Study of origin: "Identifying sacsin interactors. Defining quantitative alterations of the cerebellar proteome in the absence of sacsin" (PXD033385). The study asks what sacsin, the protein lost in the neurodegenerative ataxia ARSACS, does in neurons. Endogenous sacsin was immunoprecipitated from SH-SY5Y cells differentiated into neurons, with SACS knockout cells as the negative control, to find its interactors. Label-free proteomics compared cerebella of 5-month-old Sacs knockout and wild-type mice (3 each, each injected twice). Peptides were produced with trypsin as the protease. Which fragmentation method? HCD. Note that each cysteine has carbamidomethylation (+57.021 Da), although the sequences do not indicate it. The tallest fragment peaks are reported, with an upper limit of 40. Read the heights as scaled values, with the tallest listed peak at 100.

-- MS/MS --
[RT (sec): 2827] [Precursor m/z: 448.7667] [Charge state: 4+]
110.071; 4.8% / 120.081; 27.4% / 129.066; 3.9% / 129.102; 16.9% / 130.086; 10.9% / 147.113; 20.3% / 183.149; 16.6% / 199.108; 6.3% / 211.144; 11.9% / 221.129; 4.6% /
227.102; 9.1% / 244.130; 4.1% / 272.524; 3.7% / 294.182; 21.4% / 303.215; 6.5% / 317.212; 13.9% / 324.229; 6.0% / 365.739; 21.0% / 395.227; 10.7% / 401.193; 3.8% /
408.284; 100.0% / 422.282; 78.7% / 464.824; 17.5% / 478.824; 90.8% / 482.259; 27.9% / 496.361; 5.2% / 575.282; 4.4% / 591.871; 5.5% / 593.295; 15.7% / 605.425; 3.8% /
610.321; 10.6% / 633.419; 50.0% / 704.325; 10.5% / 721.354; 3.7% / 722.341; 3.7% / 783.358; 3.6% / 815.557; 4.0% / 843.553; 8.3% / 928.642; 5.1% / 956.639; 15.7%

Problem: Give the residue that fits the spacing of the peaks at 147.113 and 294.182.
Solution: Gap of 147.069 observed, consistent with residue mass 147.068 for phenylalanine (F).

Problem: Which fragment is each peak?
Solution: 478.824 (b8 2+); 422.282 (b7 2+); 633.419 (b5); 482.259 (y4); 120.081 (imm(F)); 294.182 (y2); 365.739 (b6 2+); 147.113 (y1); 129.102 (y1-H2O); 183.149 (int(PI-CO)); 593.295 (y5-NH3); 956.639 (b8); 317.212 (b5 2+); 211.144 (int(PI)); 130.086 (y1-NH3); 395.227 (y3); 610.321 (y5); 227.102 (int(PE)); 843.553 (b7); 199.108 (int(PE-CO)); 324.229 (int(PII)); 591.871 (b10 2+); 496.361 (b4); 928.642 (a8); 110.071 (imm(H)); 815.557 (a7); 605.425 (a5); 721.354 (y6-H2O); 722.341 (y6-NH3)

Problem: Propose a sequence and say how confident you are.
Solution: LRLLHPIIPEQSTFK
Assignment confidence: 99%

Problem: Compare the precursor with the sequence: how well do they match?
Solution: Calculated m/z 448.7674 implies an error of -1.7 ppm.

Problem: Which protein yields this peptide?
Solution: Protein SGT1 homolog (Sugt1, Q9CX34, Mus musculus), residues 193 to 207.

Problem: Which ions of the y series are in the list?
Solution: y1, y2, y3, y4 and y5.